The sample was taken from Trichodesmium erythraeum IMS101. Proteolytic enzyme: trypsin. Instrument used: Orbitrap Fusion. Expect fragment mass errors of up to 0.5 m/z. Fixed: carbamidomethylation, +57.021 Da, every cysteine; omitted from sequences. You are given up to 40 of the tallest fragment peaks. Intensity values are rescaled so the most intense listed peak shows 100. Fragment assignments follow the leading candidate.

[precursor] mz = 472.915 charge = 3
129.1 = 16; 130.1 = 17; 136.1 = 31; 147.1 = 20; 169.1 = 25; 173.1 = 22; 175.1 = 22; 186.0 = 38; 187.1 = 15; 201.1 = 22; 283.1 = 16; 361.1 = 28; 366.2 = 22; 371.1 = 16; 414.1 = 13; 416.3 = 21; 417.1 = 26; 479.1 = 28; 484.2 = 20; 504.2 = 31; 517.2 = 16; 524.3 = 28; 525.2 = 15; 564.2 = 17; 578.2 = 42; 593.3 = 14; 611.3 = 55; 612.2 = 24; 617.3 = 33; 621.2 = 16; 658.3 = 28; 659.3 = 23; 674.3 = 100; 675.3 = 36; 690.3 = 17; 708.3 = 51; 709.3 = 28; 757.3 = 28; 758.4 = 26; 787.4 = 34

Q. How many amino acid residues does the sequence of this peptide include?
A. The peptide has 12 residues.

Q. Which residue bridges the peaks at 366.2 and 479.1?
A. That is a gap of 112.9, so it matches leucine or isoleucine (L/I) (residue mass 113.1).

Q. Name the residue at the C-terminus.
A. Arginine (R)

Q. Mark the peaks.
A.
175.1 y1 +R
361.1 y3 +VS
524.3 y4 +Y
611.3 y5 +S
708.3 y6 +P
366.2 b3 +VEH
479.1 b4 +L
593.3 y5-H2O
201.1 a2
578.2 b5 or b10++
136.1 Imm-Y
612.2 y5 isotope

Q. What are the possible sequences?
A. VEHLVMPSYVSR
Est. probability: 0.99

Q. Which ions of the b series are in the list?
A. b3 and b4.

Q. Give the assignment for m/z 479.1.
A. The peak at m/z 479.1 is assigned to b4, which represents the first 4 residues (VEHL), charge 1+.

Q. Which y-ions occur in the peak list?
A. y1, y3, y4, y5 and y6.

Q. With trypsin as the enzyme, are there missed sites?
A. The peptide contains none.